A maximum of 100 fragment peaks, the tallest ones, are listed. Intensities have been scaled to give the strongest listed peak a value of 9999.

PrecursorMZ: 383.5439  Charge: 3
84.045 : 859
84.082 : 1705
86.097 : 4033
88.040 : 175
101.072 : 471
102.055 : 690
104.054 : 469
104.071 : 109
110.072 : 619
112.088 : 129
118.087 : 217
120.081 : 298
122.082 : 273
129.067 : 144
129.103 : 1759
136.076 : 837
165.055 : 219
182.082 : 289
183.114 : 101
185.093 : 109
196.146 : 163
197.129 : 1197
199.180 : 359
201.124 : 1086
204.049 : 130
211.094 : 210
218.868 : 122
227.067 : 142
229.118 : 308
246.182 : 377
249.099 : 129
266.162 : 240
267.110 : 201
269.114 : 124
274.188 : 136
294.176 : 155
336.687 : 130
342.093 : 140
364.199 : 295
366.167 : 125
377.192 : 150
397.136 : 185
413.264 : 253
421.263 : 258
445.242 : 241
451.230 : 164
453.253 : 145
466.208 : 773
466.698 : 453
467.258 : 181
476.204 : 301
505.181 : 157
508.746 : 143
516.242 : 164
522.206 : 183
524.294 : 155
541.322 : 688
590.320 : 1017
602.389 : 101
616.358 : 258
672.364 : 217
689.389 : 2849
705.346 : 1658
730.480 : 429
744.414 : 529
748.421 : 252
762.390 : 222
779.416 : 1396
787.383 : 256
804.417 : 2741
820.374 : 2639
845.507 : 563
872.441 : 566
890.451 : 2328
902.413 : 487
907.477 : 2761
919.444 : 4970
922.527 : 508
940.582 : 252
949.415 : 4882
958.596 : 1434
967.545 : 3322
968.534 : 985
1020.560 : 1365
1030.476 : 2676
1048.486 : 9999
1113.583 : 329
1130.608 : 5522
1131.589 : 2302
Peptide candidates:
* QLQTRRPSY: 99%
Elemental formula: C49H81N17O15
Theoretical neutral mass: 1147.6098 Da
Precursor mass error: +0.1 ppm
Bonds covered: 6 of 8
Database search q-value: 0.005
From protein: Protein FAM167B (FAM167B, Q9BTA0)
Species: Homo sapiens
Observed mass: 1147.610 Da
Residues the ladder does not order: T4-R6
Marked peaks:
m/z 182.08: y1
m/z 269.11: y2
m/z 366.17: y3
m/z 779.42: y6
m/z 907.48: y7
m/z 1020.56: y8
m/z 967.55: b8
m/z 762.39: y6-NH3
m/z 890.45: y7-NH3
m/z 101.07: a1
m/z 84.05: imm Q-NH3
m/z 86.10: imm L/I
m/z 112.09: imm R-NH3
m/z 136.08: imm Y

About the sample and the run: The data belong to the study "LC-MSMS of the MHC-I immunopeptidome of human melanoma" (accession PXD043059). Species: Homo sapiens. Recorded for this sample: extract: MHC class I immunoprecipitated peptides. Take into account that no protease digestion was applied to these peptides. Run on orbitrap.